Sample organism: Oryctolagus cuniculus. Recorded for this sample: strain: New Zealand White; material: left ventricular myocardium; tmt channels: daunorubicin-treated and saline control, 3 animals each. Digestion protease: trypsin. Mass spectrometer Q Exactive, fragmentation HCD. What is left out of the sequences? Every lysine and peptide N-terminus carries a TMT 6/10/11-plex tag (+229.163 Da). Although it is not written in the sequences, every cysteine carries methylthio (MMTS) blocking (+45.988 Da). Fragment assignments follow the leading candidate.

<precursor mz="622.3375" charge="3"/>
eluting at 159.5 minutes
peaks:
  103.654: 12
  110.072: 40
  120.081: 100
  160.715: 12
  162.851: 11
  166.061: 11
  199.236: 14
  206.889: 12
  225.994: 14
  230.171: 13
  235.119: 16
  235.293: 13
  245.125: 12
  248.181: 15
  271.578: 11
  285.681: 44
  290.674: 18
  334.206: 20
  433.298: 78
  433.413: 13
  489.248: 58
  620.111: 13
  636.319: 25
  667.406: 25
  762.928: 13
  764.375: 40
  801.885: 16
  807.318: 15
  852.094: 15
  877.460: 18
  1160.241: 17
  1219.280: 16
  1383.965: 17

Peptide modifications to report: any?
No reportable modification.

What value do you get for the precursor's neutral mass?
Computed: 1863.991 Da. Method: (m/z − 1.00728) × 3.

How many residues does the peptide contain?
Residue count: 13.

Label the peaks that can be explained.
mz,ion
110.072,imm H
120.081,imm F
230.171,cleaved tag
235.119,int PH
285.681,y3^2+
334.206,y4^2+
433.298,y2
489.248,b3
636.319,b4
667.406,y4
764.375,b5
877.460,b6

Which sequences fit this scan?
1. SGDFQLFSSPHGK (prob. 0.99)

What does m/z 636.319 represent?
m/z: 636.319 | Ion: b4 | Description: the first 4 residues (SGDF), charge 1+